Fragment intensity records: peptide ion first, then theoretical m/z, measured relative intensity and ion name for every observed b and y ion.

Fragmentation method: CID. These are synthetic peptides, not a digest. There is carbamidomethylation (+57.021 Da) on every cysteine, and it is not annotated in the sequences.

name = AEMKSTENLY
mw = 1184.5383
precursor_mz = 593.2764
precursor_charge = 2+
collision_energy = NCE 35
|m/z|norm. int.|assignment|
|:---|:---|:---|
|182.081|22|y1+|
|201.087|13|b2+|
|274.131|1|b5++|
|295.165|12|y2+|
|324.655|1|b6++|
|332.127|7|b3+|
|389.176|4|b7++|
|409.208|7|y3+|
|427.716|1|y7++|
|446.197|19|b8++|
|460.222|10|b4+|
|502.740|100|b9++|
|538.251|5|y4+|
|547.254|5|b5+|
|557.758|1|y9++|
|639.298|3|y5+|
|648.302|8|b6+|
|726.330|6|y6+|
|777.345|24|b7+|
|854.425|9|y7+|
|891.388|52|b8+|
|985.466|21|y8+|
|1004.472|93|b9+|
|1114.509|1|y9+|

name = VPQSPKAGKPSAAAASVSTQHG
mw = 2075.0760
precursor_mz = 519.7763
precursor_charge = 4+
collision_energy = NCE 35
|m/z|norm. int.|assignment|
|:---|:---|:---|
|171.082|1|y3++|
|197.128|2|b2+|
|213.098|9|y2+|
|221.606|2|y4++|
|265.122|7|y5++|
|298.512|1|b9+++|
|314.656|7|y6++|
|319.187|1|b6++|
|325.187|2|b3+|
|341.157|8|y3+|
|354.706|1|b7++|
|358.172|8|y7++|
|383.216|3|b8++|
|383.552|3|b12+++|
|393.691|5|y8++|
|407.231|3|b13+++|
|412.219|4|b4+|
|429.209|2|y9++|
|430.910|12|b14+++|
|437.893|6|y14+++|
|442.204|33|y4+|
|447.264|5|b9++|
|454.589|60|b15+++|
|464.728|2|y10++|
|483.600|60|b16+++|
|495.790|22|b10++|
|500.246|11|y11++|
|509.272|4|b5+|
|523.278|1|y17+++|
|529.237|100|y5+|
|545.634|35|b18+++|
|555.629|4|y18+++|
|574.825|5|b12++|
|584.639|3|y19+++|
|592.289|4|y13++|
|610.343|11|b13++|
|627.326|9|y20+++|
|628.305|22|y6+|
|645.862|20|b14++|
|659.676|30|y21+++|
|667.689|5|b21+++|
|681.380|37|b15++|
|684.847|4|y15++|
|708.404|1|b7+|
|720.365|1|y16++|
|724.896|79|b16++|
|765.425|7|b8+|
|774.431|29|b17++|
|784.413|1|y17++|
|786.374|3|y8+|
|817.947|2|b18++|
|857.411|1|y9+|
|868.471|1|b19++|
|876.455|1|y19++|
|893.520|1|b9+|
|928.448|1|y10+|
|940.485|1|y20++|
|1077.605|1|b11+|

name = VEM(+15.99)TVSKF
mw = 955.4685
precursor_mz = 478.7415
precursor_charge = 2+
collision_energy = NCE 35
|m/z|norm. int.|assignment|
|:---|:---|:---|
|166.086|30|y1+|
|229.118|39|b2+|
|291.168|1|y5++|
|294.181|17|y2+|
|364.686|13|y6++|
|376.154|19|b3+|
|381.213|53|y3+|
|396.202|30|b7++|
|429.207|13|y7++|
|576.270|43|b5+|
|581.329|48|y5+|
|663.302|22|b6+|
|728.365|100|y6+|
|791.397|38|b7+|
|857.407|12|y7+|

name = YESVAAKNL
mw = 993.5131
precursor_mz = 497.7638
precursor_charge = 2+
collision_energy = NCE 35
|m/z|norm. int.|assignment|
|:---|:---|:---|
|223.142|1|y4++|
|246.145|7|y2+|
|293.113|64|b2+|
|308.195|1|y6++|
|374.240|18|y3+|
|375.195|3|b7++|
|380.145|15|b3+|
|416.232|1|y8++|
|432.217|13|b8++|
|445.277|27|y4+|
|479.214|21|b4+|
|516.314|63|y5+|
|550.251|7|b5+|
|615.382|15|y6+|
|621.288|7|b6+|
|702.414|100|y7+|
|749.383|11|b7+|
|831.457|3|y8+|
|863.426|7|b8+|

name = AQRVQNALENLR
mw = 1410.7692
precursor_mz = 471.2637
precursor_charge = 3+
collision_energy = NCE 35
|m/z|norm. int.|assignment|
|:---|:---|:---|
|175.119|3|y1+|
|200.103|3|b2+|
|201.627|1|y3++|
|228.140|3|b4++|
|266.148|1|y4++|
|288.203|3|y2+|
|292.169|7|b5++|
|322.690|15|y5++|
|349.191|12|b6++|
|356.204|4|b3+|
|358.208|4|y6++|
|384.709|50|b7++|
|402.246|19|y3+|
|415.230|6|y7++|
|441.251|43|b8++|
|455.272|4|b4+|
|479.259|1|y8++|
|505.773|9|b9++|
|528.793|1|y9++|
|531.289|100|y4+|
|562.794|2|b10++|
|583.331|10|b5+|
|606.844|25|y10++|
|619.336|1|b11++|
|644.373|79|y5+|
|670.873|3|y11++|
|697.374|4|b6+|
|715.410|8|y6+|
|768.411|12|b7+|
|829.453|7|y7+|
|881.495|2|b8+|
|957.511|1|y8+|
|1010.538|1|b9+|

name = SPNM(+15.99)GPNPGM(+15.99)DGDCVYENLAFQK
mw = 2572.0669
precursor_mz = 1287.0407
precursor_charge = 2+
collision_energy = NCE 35
|m/z|norm. int.|assignment|
|:---|:---|:---|
|422.240|11|y3+|
|446.170|5|b4+|
|493.277|14|y4+|
|503.192|3|b5+|
|600.245|1|b6+|
|606.361|8|y5+|
|693.822|1|y11++|
|714.288|40|b7+|
|720.404|19|y6+|
|779.846|1|y13++|
|811.340|2|b8+|
|849.446|23|y7+|
|853.363|1|y14++|
|868.362|3|b9+|
|930.401|15|y16++|
|987.422|1|y17++|
|1012.510|43|y8+|
|1015.397|10|b10+|
|1035.948|10|y18++|
|1064.459|23|y19++|
|1111.578|9|y9+|
|1130.424|45|b11+|
|1137.977|24|y20++|
|1187.446|2|b12+|
|1194.998|63|y21++|
|1243.525|10|y22++|
|1271.609|36|y10+|
|1302.473|10|b13+|
|1386.636|6|y11+|
|1443.657|84|y12+|
|1462.503|4|b14+|
|1558.684|26|y13+|
|1561.572|17|b15+|
|1705.720|6|y14+|
|1724.635|10|b16+|
|1762.741|6|y15+|
|1853.677|14|b17+|
|1859.794|100|y16+|
|1967.720|8|b18+|
|1973.837|3|y17+|